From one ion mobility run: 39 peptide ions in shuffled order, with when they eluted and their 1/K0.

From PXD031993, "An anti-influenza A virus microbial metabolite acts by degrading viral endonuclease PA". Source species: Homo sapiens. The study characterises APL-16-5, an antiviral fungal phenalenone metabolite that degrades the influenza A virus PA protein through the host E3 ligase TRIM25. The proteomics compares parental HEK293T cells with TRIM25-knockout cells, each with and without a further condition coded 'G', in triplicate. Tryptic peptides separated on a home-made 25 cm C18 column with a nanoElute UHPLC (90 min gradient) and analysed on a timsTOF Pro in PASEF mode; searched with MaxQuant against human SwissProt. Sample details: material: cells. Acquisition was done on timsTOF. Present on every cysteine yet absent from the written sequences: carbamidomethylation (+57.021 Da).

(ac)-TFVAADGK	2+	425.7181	16.7	0.782
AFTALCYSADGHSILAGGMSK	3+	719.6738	54.6	0.903
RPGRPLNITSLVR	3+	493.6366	32.6	0.855
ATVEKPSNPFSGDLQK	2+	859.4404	30.5	1.088
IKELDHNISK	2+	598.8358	8.2	0.923
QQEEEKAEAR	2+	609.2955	5.6	0.917
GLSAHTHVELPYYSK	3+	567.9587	31.7	0.857
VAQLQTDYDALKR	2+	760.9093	29.2	1.067
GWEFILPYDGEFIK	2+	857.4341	85.3	1.084
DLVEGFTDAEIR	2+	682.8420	57.0	0.995
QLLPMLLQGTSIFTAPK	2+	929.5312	86.3	1.148
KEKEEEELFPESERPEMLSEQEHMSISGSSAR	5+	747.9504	41.2	1.009
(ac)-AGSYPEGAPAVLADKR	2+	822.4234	41.1	1.128
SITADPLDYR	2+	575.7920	40.4	0.898
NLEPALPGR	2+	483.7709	30.2	0.793
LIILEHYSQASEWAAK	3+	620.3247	51.6	0.840
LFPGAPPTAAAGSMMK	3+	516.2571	47.0	0.796
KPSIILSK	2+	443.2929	15.3	0.801
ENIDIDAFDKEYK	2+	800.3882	43.8	1.069
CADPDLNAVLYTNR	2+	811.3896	46.7	1.062
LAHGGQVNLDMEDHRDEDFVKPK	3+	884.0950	26.3	1.097
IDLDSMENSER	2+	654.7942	32.5	0.950
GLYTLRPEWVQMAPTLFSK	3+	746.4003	78.9	0.916
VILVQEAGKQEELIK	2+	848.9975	39.7	1.189
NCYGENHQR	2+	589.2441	6.2	0.905
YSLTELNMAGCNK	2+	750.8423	43.8	1.030
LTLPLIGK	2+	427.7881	52.9	0.797
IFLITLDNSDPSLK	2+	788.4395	72.3	1.062
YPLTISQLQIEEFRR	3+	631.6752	61.4	0.884
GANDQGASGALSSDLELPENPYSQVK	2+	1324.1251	59.8	1.346
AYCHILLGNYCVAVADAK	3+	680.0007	52.3	0.901
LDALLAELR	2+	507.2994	58.3	0.857
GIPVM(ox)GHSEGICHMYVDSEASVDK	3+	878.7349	34.3	1.006
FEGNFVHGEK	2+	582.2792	15.7	0.898
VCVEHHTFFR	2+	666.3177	18.9	0.995
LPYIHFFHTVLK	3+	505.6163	57.7	0.796
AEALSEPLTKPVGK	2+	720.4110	24.6	1.038
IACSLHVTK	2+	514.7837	12.5	0.894
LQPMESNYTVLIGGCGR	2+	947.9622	56.7	1.158